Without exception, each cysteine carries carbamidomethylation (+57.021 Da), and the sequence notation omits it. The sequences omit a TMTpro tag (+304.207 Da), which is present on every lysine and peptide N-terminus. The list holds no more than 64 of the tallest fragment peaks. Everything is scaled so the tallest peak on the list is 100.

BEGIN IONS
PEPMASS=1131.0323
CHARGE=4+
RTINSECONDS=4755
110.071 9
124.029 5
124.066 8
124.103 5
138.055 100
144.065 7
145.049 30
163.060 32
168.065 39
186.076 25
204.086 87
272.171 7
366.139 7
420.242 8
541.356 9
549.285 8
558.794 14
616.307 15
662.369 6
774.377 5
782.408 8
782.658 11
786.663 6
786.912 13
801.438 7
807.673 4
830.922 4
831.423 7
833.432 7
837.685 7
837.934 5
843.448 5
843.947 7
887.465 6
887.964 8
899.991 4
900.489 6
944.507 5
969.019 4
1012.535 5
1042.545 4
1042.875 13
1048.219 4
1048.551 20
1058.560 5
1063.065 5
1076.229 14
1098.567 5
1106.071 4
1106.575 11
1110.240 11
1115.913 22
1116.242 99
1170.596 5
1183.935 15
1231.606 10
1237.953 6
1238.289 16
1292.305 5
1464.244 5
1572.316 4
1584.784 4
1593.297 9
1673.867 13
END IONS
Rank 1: DEIGN(HexNAc2Hex6)VSTSHLLILDDSVEMEIRPR [probable]
Calculated mass: 4520.1058 Da; From protein: Dolichyl-diphosphooligosaccharide--protein glycosyltransferase subunit 1 (RPN1, P04843); Position in protein: 295-319; Observed mass: 4520.100 Da
Annotation: 110.071: immonium H, 138.055: oxonium HexNAc fragment, 144.065: oxonium HexNAc fragment, 168.065: oxonium HexNAc-2H2O, 186.076: oxonium HexNAc-H2O, 204.086: oxonium HexNAc, 272.171: y2, 366.139: oxonium HexHexNAc, 420.242: b1, 541.356: y4, 549.285: b2, 558.794: y9^2+, 616.307: y10^2+, 662.369: b3, 786.912: y13^2+, 801.438: y6, 833.432: b5, 843.448: y14^2+, 843.947: y14^2+ isotope, 887.964: Y2^4+, 899.991: y15^2+, 900.489: y15^2+ isotope, 1012.535: y8-17, 1048.219: Y0^3+, 1048.551: b17-18^2+, 1098.567: y9-18, 1106.071: y19^2+, 1106.575: y19^2+ isotope, 1115.913: Y1^3+, 1231.606: y10

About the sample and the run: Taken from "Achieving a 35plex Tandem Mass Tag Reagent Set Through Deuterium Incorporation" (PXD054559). The sample is from Homo sapiens. Sample conditions: material: cells. Digestion protease: trypsin. MS2 fragmentation method: HCD.